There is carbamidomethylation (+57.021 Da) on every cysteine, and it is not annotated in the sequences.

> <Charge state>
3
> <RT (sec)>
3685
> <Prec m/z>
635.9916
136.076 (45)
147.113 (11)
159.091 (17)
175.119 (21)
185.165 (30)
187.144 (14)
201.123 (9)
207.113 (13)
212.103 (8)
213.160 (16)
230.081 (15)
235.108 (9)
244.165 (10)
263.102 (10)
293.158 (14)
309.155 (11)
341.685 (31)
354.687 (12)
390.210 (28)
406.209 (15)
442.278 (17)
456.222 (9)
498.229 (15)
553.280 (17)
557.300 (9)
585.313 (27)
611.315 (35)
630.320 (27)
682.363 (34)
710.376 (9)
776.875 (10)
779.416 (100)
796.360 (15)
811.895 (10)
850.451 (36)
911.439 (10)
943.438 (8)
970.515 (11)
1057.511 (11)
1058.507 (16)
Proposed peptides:
1) FDQPPPNFIAPPPQAGGR (strong)
Modifications: none
Elemental formula: C88H128N24O24
Calculated monoisotopic mass: 1904.9533 Da
Bond coverage: 8 of 17
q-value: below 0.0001
Order not fixed by the main ion series: F1-D2, Q3-N7, P13-G17
Fragment assignments:
m/z 175.12: y1
m/z 212.10: PN internal
m/z 235.11: a2
m/z 263.10: b2
m/z 293.16: y6²⁺
m/z 309.16: PPN internal
m/z 341.69: y7²⁺
m/z 390.21: y8²⁺
m/z 406.21: PPPN internal
m/z 456.22: PPNF internal
m/z 553.28: PPPNF internal
m/z 585.31: y6
m/z 630.32: prec-NH3³⁺
m/z 682.36: y7
m/z 779.42: y8
m/z 796.36: b7
m/z 850.45: y9
m/z 943.44: b8

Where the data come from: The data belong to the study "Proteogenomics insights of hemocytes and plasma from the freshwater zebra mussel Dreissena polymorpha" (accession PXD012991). The sample was prepared from Dreissena polymorpha. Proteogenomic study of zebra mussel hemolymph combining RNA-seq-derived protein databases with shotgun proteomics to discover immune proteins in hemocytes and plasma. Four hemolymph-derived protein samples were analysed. The proteins were cleaved with trypsin. The experiment used Q Exactive as its mass spectrometer.